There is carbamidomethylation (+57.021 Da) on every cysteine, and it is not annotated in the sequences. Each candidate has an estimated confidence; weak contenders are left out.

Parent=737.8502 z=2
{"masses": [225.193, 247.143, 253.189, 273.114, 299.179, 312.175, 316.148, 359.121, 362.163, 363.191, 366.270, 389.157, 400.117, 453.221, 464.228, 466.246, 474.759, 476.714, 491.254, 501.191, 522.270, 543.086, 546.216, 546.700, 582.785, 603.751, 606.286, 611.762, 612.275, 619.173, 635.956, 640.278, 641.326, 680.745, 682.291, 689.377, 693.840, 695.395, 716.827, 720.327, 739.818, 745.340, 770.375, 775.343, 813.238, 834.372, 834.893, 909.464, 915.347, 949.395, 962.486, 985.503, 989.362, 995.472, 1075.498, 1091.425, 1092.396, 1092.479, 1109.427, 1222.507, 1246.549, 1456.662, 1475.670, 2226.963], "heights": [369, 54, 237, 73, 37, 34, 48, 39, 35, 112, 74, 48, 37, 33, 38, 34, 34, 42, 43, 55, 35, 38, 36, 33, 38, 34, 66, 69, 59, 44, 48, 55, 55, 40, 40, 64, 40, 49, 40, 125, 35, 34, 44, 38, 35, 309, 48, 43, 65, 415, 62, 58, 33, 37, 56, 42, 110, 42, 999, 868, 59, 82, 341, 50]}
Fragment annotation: a(2) at 225.19; b(2) at 253.19; b(3) at 366.27; y(4) at 491.25; y(9)-H2O^2 at 546.22; y(9)-NH3^2 at 546.70; y(5) at 606.29; y(10)^2 at 611.76; b(5) at 641.33; y(6) at 720.33; y(7) at 834.37; y(8) at 949.40; y(9)-H2O at 1091.43; y(9)-NH3 at 1092.40; y(9) at 1109.43; y(10) at 1222.51
Top hit: (+26)-ILICDNNDQTSR, 0.80

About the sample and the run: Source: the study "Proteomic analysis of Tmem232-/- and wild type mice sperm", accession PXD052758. The sample derives from Mus musculus. Experimental condition: material: sperm from caudal epididymis; time: 8 weeks old; multiplexed genotypes: Tmem232 knockout and wild type. Enzyme used for proteolysis: trypsin. Instrument of acquisition: timsTOF Pro. Where isotope peaks gave a fragment's charge, it was converted to its singly charged m/z.